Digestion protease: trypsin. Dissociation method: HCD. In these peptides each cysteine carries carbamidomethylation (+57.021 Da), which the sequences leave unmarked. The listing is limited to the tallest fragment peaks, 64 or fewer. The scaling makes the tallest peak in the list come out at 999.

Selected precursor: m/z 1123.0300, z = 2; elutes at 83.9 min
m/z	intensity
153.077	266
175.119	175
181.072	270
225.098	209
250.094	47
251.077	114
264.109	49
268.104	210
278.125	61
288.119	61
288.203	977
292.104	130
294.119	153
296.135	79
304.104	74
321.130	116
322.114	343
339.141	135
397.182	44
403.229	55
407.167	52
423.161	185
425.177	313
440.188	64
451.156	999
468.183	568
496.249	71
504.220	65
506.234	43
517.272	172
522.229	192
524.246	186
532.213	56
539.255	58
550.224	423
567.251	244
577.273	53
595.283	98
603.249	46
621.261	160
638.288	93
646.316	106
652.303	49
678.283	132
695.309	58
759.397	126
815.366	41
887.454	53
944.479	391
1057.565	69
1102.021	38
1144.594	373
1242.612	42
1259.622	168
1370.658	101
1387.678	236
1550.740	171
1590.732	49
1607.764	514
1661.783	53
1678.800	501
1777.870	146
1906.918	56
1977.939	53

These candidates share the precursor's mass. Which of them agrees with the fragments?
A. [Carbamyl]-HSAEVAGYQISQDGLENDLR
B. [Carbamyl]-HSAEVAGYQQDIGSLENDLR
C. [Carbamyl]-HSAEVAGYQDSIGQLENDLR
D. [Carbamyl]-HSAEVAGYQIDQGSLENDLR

[Carbamyl]-HSAEVAGYQDSIGQLENDLR, listed as C.

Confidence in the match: 99%
Assignments: a1 153.08, y1 175.12, b1 181.07, b2-H2O 250.09, b2 268.10, int SAE 288.12, y2 288.20, b3-H2O 321.13, b3 339.14, y3 403.23, a4 440.19, b4 468.18, y4 517.27, a5 539.26, b5 567.25, b6 638.29, y5 646.32, b7 695.31, y6 759.40, y7 887.45, y8 944.48, y9 1057.57, y10 1144.59, y11 1259.62, y12-NH3 1370.66, y12 1387.68, y13 1550.74, y14-NH3 1590.73, y14 1607.76, y15-NH3 1661.78, y15 1678.80, y16 1777.87, y17 1906.92, y18 1977.94